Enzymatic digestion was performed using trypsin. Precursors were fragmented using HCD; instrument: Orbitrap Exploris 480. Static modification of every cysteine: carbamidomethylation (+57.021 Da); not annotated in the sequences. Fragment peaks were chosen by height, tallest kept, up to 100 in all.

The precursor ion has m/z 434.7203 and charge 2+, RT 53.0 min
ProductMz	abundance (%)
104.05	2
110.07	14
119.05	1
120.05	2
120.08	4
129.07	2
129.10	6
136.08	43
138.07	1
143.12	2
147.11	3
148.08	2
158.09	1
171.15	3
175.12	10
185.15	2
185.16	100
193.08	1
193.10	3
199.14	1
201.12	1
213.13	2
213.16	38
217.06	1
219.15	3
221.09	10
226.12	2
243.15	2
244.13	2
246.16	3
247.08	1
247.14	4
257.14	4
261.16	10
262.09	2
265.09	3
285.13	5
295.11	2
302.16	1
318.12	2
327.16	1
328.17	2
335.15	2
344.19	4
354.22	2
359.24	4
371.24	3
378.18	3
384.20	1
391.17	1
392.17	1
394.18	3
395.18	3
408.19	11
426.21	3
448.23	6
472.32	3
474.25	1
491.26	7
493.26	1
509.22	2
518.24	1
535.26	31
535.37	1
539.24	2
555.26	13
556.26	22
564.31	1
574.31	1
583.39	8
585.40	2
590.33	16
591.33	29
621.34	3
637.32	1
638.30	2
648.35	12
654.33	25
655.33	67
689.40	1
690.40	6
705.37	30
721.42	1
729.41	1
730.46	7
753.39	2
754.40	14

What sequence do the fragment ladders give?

Since the precursor at m/z 434.7203 has charge 2+, its neutral mass is 867.426 Da.

Starting from water plus a proton (19.018), the y series reads from the C-terminus:
y1 175.12: +156.10 = R
y2 335.15: +160.03 = C(+57.02)
y3 448.23: +113.08 = L/I
y4 535.26: +87.03 = S
y5 648.35: +113.09 = L/I
y6 705.37: +57.02 = G
Taking the last y ion from MH+ leaves 163.06 = Y

The spectrum is assigned to YGISLCR, calculated mass 867.427 Da. The steps do not tell L from I, so the letters chosen there are not shown by the ladders.

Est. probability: 99%
Explained peaks:
- 175.12: y1+
- 335.15: y2+
- 448.23: y3+
- 535.26: y4+
- 648.35: y5+
- 705.37: y6+
- 221.09: b2+
- 158.09: y1-NH3+
- 318.12: y2-NH3+
- 518.24: y4-NH3+
- 193.10: a2+
- 426.21: precursor-NH3++
- 136.08: imm Y